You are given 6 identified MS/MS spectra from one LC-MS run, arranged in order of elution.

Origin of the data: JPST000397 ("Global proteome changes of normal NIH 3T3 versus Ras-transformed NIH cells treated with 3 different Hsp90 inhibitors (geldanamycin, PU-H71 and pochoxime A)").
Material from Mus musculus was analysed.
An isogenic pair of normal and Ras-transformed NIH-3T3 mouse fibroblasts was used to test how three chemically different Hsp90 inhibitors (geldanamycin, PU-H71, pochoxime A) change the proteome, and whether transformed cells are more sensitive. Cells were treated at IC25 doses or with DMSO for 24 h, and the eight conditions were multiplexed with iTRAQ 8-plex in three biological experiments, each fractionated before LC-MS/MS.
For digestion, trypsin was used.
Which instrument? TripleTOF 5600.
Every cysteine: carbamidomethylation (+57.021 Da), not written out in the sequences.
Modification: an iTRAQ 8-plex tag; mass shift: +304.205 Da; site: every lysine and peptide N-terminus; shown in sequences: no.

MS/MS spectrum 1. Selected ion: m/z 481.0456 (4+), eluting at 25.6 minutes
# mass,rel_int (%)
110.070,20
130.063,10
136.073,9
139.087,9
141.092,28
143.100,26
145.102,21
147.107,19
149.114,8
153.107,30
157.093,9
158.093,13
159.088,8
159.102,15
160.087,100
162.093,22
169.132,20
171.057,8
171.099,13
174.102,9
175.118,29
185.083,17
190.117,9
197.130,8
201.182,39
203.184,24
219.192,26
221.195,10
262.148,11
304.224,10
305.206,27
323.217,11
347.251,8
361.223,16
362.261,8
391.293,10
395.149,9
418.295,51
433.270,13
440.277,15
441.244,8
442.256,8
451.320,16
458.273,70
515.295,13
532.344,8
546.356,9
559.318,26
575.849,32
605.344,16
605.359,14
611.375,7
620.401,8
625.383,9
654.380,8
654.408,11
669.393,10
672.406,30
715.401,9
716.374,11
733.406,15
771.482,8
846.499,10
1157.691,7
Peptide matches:
- IQGKDVLTPVSR [99%]
Annotated peaks: 458.273 is y4+; 418.295 is b1+; 575.849 is b5++; 672.406 is y6+; 175.118 is y1+; 559.318 is y5+; 361.223 is y3+; 440.277 is y9+++; 605.359 is GKD internal; 158.093 is y1-NH3+; 262.148 is y2+; 546.356 is b2+; 625.383 is b6++; 441.244 is y4-NH3+; 771.482 is y7+

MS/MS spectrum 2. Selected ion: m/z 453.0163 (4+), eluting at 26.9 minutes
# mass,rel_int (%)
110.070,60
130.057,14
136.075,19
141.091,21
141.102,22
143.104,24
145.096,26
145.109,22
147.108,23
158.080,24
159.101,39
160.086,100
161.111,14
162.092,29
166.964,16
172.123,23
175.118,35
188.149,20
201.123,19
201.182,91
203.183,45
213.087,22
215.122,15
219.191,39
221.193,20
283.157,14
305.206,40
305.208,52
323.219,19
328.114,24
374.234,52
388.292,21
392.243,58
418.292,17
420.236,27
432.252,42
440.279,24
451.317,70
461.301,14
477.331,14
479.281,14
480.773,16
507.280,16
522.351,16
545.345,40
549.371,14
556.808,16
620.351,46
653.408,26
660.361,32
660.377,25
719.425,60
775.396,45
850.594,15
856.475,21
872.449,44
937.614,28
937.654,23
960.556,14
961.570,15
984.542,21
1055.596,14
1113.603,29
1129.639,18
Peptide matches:
- SLKPDDLGSLR [90%]
Annotated peaks: 392.243 is b1+; 305.208 is intact tag; 775.396 is y7+; 872.449 is y8+; 432.252 is y4+; 545.345 is y5+; 175.118 is y1+; 660.361 is y6+; 937.614 is b3+; 477.331 is a2+

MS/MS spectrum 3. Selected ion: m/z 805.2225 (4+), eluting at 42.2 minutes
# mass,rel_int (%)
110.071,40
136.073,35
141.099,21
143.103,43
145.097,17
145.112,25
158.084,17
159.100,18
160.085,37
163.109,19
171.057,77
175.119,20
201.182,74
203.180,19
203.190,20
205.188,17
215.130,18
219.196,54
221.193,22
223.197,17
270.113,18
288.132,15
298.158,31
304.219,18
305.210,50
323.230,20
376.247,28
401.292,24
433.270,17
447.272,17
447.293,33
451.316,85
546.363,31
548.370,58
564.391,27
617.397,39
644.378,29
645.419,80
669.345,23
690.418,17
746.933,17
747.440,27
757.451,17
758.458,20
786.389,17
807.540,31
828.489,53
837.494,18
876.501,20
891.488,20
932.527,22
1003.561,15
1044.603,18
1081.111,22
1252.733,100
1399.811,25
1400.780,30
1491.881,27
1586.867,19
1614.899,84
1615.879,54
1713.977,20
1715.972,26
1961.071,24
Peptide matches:
- AAVAWEAGKPLSIEEIEVAPPK [99%]
Annotated peaks: 451.316 is y1+; 645.419 is y3+; 548.370 is y2+; 617.397 is b4+; 447.293 is b2+; 546.363 is b3+; 376.247 is b1+; 747.440 is b9++ isotope; 669.345 is PLSIEE internal; 932.527 is b6+; 1081.111 is b15++; 746.933 is b9++; 1003.561 is b7+

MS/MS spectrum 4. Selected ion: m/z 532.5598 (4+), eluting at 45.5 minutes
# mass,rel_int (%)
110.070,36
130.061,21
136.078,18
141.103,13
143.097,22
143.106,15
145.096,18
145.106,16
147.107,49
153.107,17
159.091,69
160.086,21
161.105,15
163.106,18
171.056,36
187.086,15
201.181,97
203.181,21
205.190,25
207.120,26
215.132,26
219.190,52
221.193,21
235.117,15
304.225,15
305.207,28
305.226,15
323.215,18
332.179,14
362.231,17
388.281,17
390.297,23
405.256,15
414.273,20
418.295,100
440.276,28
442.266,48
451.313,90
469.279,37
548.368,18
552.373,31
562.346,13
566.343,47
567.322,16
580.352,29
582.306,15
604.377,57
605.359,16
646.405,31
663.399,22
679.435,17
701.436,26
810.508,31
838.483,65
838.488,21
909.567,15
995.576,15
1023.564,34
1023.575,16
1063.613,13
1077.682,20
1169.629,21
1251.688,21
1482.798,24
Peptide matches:
- IWPHVYSFLQTK [99%]
Annotated peaks: 418.295 is b1+; 451.313 is y1+; 159.091 is Imm-W; 604.377 is b2+; 469.279 is b5++; 110.070 is Imm-H; 552.373 is y2+; 701.436 is b3+; 390.297 is a1+; 663.399 is y3-NH3+; 838.488 is b4+; 1169.629 is b7-H2O+; 136.078 is Imm-Y

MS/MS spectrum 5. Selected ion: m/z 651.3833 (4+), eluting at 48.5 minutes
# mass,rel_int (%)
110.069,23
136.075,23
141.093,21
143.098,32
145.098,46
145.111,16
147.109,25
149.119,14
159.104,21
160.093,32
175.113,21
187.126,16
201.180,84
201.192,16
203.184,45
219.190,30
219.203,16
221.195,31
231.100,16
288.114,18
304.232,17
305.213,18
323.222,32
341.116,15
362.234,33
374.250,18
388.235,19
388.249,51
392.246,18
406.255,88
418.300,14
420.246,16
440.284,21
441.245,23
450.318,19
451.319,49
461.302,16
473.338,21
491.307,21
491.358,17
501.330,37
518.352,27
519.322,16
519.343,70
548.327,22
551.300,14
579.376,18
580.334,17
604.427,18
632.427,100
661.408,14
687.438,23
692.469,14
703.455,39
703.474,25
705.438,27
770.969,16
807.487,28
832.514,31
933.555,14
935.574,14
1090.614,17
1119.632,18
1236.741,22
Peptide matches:
- TILAETEGMLKDLQK [99%]
Annotated peaks: 632.427 is b3+; 406.255 is b1+; 519.343 is b2+; 451.319 is y1+; 501.330 is b2-H2O+; 832.514 is b5+; 807.487 is y4+; 703.474 is b4+; 305.213 is intact tag; 579.376 is y2+; 604.427 is a3+; 1119.632 is b8+; 1090.614 is y14-NH3++; 491.358 is a2+; 770.969 is y8++; 933.555 is b6+; 692.469 is y3+

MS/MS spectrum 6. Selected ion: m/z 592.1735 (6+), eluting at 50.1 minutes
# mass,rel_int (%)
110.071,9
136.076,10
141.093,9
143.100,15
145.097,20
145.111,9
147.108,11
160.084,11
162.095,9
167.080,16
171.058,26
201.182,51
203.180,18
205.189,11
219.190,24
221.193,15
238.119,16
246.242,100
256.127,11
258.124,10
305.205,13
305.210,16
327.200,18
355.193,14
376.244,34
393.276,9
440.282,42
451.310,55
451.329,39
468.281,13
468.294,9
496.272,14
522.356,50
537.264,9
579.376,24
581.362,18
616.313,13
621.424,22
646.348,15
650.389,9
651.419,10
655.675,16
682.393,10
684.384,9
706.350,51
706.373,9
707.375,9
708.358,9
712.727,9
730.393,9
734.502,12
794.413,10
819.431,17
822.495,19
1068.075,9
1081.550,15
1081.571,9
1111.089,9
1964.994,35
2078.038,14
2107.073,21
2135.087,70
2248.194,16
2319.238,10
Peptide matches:
- RAFSEADMERPLQELGLVPSAVLIVAK [90%]
Annotated peaks: 2135.087 is b16+; 451.310 is y1+; 522.356 is y2+; 1964.994 is b14+; 621.424 is y3+; 581.362 is PSAVLI internal; 2248.194 is b17+; 305.210 is intact tag; 655.675 is b14+++; 1081.550 is b7+; 2078.038 is b15+; 468.281 is PSAVL internal; 734.502 is y4+; 651.419 is a3+